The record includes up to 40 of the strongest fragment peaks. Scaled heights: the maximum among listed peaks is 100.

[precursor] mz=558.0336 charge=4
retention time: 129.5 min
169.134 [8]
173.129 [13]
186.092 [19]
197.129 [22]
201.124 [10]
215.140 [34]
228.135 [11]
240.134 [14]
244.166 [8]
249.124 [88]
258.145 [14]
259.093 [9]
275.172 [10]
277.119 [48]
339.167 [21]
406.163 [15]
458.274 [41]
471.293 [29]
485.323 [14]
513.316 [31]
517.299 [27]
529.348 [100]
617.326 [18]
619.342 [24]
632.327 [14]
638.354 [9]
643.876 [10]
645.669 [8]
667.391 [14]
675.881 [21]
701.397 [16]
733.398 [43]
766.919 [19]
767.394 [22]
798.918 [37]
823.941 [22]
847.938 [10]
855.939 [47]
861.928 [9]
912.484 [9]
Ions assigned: 275.172 -> y2 +QK, 471.293 -> y4 +PV, 619.342 -> y10^2+, 675.881 -> y11^2+ +L, 733.398 -> y12^2+ +D, 798.918 -> y13^2+ +M, 855.939 -> y14^2+ +N, 912.484 -> y15^2+ +L, 277.119 -> b2 +FE, 406.163 -> b3 +E, 258.145 -> y2-NH3, 701.397 -> y12-CH4SO^2+, 766.919 -> y13-CH4SO^2+, 823.941 -> y14-CH4SO^2+, 249.124 -> a2, 169.134 -> internal PV-CO, 197.129 -> internal PV, 228.135 -> internal LN, 259.093 -> internal EE
Possible identities:
* FEELNMDLFRSTM(+15.99)KPVQK (confident)
PTMs: oxidation on M13
Calculated mass: 2228.0970 Da
Precursor mass error: +3.7 ppm
Organism: Mus musculus
Neutral mass: 2228.105 Da
Residues whose order the peaks leave open: F1-E2, F9-K14, P15-V16, Q17-K18

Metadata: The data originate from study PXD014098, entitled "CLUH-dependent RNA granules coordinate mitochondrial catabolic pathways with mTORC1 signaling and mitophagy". The sample originates from Mus musculus. The digest was prepared with trypsin. How were the spectra acquired? On Q Exactive, using HCD.